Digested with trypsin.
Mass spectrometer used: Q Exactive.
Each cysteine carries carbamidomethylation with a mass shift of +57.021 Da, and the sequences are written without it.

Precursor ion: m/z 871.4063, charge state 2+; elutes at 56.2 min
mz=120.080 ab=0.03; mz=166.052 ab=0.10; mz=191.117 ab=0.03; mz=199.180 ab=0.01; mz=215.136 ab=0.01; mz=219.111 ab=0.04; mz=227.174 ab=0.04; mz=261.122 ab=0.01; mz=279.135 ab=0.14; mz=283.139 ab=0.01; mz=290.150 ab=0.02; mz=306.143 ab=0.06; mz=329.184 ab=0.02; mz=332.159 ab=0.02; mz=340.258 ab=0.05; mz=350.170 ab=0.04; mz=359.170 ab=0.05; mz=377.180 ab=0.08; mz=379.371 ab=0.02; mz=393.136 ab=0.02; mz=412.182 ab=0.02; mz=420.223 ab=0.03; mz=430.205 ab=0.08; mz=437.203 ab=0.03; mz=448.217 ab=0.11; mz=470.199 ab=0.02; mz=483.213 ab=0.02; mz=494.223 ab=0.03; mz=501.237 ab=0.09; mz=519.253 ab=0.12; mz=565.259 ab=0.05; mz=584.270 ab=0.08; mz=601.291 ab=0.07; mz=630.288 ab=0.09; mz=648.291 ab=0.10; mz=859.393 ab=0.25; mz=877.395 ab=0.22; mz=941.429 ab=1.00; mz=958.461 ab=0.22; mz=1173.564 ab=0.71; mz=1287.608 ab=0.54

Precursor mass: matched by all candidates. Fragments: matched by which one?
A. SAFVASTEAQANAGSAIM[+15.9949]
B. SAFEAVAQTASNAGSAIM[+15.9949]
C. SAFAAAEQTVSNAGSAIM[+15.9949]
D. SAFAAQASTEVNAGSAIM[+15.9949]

C, namely SAFAAAEQTVSNAGSAIM[+15.9949].

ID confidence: very strong
Assigned peaks:
* 120.080 = Imm-F
* 166.052 = y1+
* 191.117 = internal AF-CO
* 215.136 = y2-CH4SO+
* 219.111 = internal AF
* 279.135 = y2+
* 290.150 = internal AFA
* 306.143 = b3+
* 332.159 = y3-H2O+
* 350.170 = y3+
* 359.170 = b4-H2O+
* 377.180 = b4+
* 420.223 = a5+
* 430.205 = b5-H2O+
* 437.203 = y4+
* 448.217 = b5+
* 494.223 = y5+
* 501.237 = b6-H2O+
* 519.253 = b6+
* 565.259 = y6+
* 630.288 = b7-H2O+
* 648.291 = b7+
* 859.393 = b9-H2O+
* 877.395 = b9+
* 958.461 = b10-H2O+
* 1287.608 = b14-H2O+